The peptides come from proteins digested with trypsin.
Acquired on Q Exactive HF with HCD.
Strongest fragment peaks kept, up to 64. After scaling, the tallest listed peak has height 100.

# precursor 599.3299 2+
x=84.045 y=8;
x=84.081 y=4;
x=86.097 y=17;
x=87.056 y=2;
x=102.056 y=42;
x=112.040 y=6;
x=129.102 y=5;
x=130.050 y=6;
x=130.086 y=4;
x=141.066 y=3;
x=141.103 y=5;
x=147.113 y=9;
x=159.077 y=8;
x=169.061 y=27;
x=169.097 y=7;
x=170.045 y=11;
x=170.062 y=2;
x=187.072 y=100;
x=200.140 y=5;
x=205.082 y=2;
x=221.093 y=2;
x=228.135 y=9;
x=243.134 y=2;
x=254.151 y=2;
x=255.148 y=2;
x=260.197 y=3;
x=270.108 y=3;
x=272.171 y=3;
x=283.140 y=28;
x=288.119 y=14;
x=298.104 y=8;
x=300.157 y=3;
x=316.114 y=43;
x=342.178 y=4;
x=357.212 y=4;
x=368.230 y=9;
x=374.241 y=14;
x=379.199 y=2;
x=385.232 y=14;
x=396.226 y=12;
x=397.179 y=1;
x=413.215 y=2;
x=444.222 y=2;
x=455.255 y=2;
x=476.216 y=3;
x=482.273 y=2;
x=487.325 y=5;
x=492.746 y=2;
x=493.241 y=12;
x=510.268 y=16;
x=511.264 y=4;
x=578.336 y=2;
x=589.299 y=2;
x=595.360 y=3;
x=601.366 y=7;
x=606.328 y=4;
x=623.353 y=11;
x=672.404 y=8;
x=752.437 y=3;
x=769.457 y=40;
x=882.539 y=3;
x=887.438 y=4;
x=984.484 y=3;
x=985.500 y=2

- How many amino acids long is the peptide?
  Number of residues: 11.

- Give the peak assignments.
  84.045 immonium E-H2O, 84.081 immonium K-NH3, 86.097 immonium L/I, 87.056 immonium N, 102.056 a(1), 129.102 y(1)-H2O, 130.050 b(1), 130.086 y(1)-NH3, 141.103 int. PA-CO, 147.113 y(1), 159.077 a(2), 169.061 b(2)-H2O, 169.097 int. PA, 170.062 b(2)-H2O 13C, 187.072 b(2), 200.140 int. NI-CO, 228.135 int. NI, 243.134 int. EL, 260.197 y(2), 283.140 int. PAN, 288.119 a(3), 298.104 b(3)-H2O, 300.157 int. GEL, 316.114 b(3), 342.178 int. NIN, 357.212 y(3)-NH3, 374.241 y(3), 385.232 y(7)++, 396.226 int. LPAN, 413.215 int. ANIN, 487.325 y(4), 510.268 int. PANIN, 601.366 y(5), 623.353 int. PANINI, 672.404 y(6), 752.437 y(7)-NH3, 769.457 y(7), 882.539 y(8)

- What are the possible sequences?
  * (ac)-SGELPANINIK (0.99)

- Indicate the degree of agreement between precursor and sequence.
  Theoretical m/z 599.3273; mass error +4.3 ppm.